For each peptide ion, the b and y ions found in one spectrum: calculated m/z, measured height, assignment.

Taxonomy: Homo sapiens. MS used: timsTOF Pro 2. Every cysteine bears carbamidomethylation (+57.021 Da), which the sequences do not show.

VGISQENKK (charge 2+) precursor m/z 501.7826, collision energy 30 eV
m/z:275.208 | relInt:0.73 | id:y_2; m/z:389.251 | relInt:0.14 | id:y_3; m/z:518.293 | relInt:0.57 | id:y_4; m/z:614.314 | relInt:0.44 | id:b_6; m/z:646.352 | relInt:0.53 | id:y_5; m/z:728.357 | relInt:0.22 | id:b_7;
m/z:733.384 | relInt:0.92 | id:y_6; m/z:846.468 | relInt:0.44 | id:y_7; m/z:856.452 | relInt:0.21 | id:b_8; m/z:903.489 | relInt:1.00 | id:y_8

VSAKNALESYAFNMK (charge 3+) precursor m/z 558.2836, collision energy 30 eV
m/z:258.145 | relInt:0.18 | id:b_3; m/z:278.153 | relInt:0.49 | id:y_2; m/z:286.164 | relInt:0.21 | id:b_6²⁺; m/z:387.186 | relInt:0.30 | id:y_6²⁺; m/z:392.196 | relInt:0.38 | id:y_3; m/z:407.227 | relInt:0.20 | id:b_8²⁺;
m/z:450.743 | relInt:0.30 | id:b_9²⁺; m/z:500.283 | relInt:0.28 | id:b_5; m/z:539.265 | relInt:0.36 | id:y_4; m/z:571.320 | relInt:0.86 | id:b_6; m/z:587.284 | relInt:0.15 | id:y_10²⁺; m/z:610.302 | relInt:1.00 | id:y_5;
m/z:684.404 | relInt:0.57 | id:b_7; m/z:698.349 | relInt:0.15 | id:b_13²⁺; m/z:708.353 | relInt:0.17 | id:y_12²⁺; m/z:743.872 | relInt:0.43 | id:y_13²⁺; m/z:773.365 | relInt:0.88 | id:y_6; m/z:787.388 | relInt:0.29 | id:y_14²⁺;
m/z:813.446 | relInt:0.07 | id:b_8; m/z:860.397 | relInt:0.69 | id:y_7; m/z:900.479 | relInt:0.35 | id:b_9; m/z:989.440 | relInt:0.24 | id:y_8; m/z:1063.542 | relInt:0.11 | id:b_10; m/z:1102.524 | relInt:0.19 | id:y_9;
m/z:1173.561 | relInt:0.04 | id:y_10; m/z:1287.604 | relInt:0.19 | id:y_11

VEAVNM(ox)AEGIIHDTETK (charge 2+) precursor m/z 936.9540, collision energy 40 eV
m/z:229.118 | relInt:0.86 | id:b_2; m/z:300.155 | relInt:0.89 | id:b_3; m/z:478.251 | relInt:0.16 | id:y_4; m/z:513.267 | relInt:0.61 | id:b_5; m/z:593.278 | relInt:0.72 | id:y_5; m/z:660.302 | relInt:0.47 | id:b_6;
m/z:730.337 | relInt:0.99 | id:y_6; m/z:731.339 | relInt:1.00 | id:b_7; m/z:843.421 | relInt:0.57 | id:y_7; m/z:860.382 | relInt:0.56 | id:b_8; m/z:917.403 | relInt:0.44 | id:b_9; m/z:1013.526 | relInt:0.68 | id:y_9;
m/z:1030.487 | relInt:0.61 | id:b_10; m/z:1142.569 | relInt:0.71 | id:y_10; m/z:1143.571 | relInt:0.25 | id:b_11; m/z:1474.684 | relInt:0.59 | id:y_13

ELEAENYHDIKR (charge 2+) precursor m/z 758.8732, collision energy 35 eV
m/z:303.214 | relInt:0.72 | id:y_2; m/z:372.177 | relInt:0.50 | id:b_3; m/z:416.298 | relInt:0.28 | id:y_3; m/z:443.214 | relInt:0.63 | id:b_4; m/z:531.325 | relInt:0.63 | id:y_4; m/z:668.384 | relInt:0.76 | id:y_5;
m/z:831.447 | relInt:0.66 | id:y_6; m/z:849.362 | relInt:0.25 | id:b_7; m/z:945.490 | relInt:0.73 | id:y_7; m/z:986.421 | relInt:0.38 | id:b_8; m/z:1074.533 | relInt:0.41 | id:y_8; m/z:1101.448 | relInt:0.26 | id:b_9;
m/z:1145.570 | relInt:1.00 | id:y_9; m/z:1214.532 | relInt:0.12 | id:b_10

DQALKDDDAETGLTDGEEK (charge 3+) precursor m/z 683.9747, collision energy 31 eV
m/z:244.093 | relInt:0.39 | id:b_2; m/z:315.130 | relInt:0.30 | id:b_3; m/z:396.193 | relInt:0.19 | id:y_7²⁺; m/z:428.214 | relInt:0.26 | id:b_4; m/z:451.199 | relInt:0.23 | id:b_8²⁺; m/z:462.219 | relInt:0.24 | id:y_4;
m/z:475.227 | relInt:0.30 | id:y_9²⁺; m/z:486.717 | relInt:0.04 | id:b_9²⁺; m/z:551.238 | relInt:0.26 | id:b_10²⁺; m/z:577.246 | relInt:0.32 | id:y_5; m/z:601.762 | relInt:0.17 | id:b_11²⁺; m/z:630.273 | relInt:0.24 | id:b_12²⁺;
m/z:671.336 | relInt:0.22 | id:b_6; m/z:678.294 | relInt:0.50 | id:y_6; m/z:686.815 | relInt:0.17 | id:b_13²⁺; m/z:737.339 | relInt:0.14 | id:b_14²⁺; m/z:786.363 | relInt:0.16 | id:b_7; m/z:791.378 | relInt:0.40 | id:y_7;
m/z:811.855 | relInt:0.22 | id:y_15²⁺; m/z:823.363 | relInt:0.18 | id:b_16²⁺; m/z:848.400 | relInt:1.00 | id:y_8; m/z:868.397 | relInt:0.27 | id:y_16²⁺; m/z:901.390 | relInt:0.20 | id:b_8; m/z:903.916 | relInt:0.15 | id:y_17²⁺;
m/z:949.447 | relInt:0.32 | id:y_9; m/z:972.427 | relInt:0.31 | id:b_9; m/z:1078.490 | relInt:0.16 | id:y_10; m/z:1101.469 | relInt:0.25 | id:b_10; m/z:1149.527 | relInt:0.13 | id:y_11; m/z:1202.517 | relInt:0.03 | id:b_11;
m/z:1259.539 | relInt:0.17 | id:b_12; m/z:1372.623 | relInt:0.07 | id:b_13